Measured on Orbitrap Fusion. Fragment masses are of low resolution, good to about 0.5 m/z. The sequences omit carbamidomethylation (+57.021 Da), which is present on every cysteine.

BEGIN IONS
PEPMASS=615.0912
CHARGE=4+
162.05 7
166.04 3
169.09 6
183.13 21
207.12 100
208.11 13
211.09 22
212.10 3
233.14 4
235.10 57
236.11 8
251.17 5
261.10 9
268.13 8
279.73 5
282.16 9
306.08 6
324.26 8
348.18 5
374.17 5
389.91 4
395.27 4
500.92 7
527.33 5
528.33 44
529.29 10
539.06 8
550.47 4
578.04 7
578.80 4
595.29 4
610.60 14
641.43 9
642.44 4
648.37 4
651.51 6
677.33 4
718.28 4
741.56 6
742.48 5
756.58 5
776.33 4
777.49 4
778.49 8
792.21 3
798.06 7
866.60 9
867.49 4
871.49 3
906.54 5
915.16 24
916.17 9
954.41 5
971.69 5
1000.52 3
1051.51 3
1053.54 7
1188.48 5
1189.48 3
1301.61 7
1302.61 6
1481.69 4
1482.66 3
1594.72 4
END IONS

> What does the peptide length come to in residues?
Length: 21 residues.

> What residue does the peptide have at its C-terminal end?
Lysine (K).

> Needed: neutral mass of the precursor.
Result 2456.336 Da; calc: (m/z − 1.00728) × 4.

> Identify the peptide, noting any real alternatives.
SFAPILPHLAEEVFQHIPYIK[+8.0142]
Confidence: 0.99
Also possible: none in contention

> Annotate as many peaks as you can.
{"268.13": "y2", "528.33": "y4", "641.43": "y5", "778.49": "y6", "389.91": "y6 2+", "906.54": "y7", "1053.54": "y8", "527.33": "y8 2+", "1481.69": "y12", "741.56": "y12 2+", "798.06": "y13 2+", "866.60": "y14 2+", "915.16": "y15 2+", "971.69": "y16 2+", "235.10": "b2", "306.08": "b3", "776.33": "b14 2+", "251.17": "y2-NH3", "207.12": "a2", "529.29": "y4 iso1", "642.44": "y5 iso1", "1482.66": "y12 iso1"}

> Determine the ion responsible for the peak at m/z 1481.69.
Peak m/z 1481.69 -> y12: the last 12 residues (AEEVFQHIPYIK), charge 1+.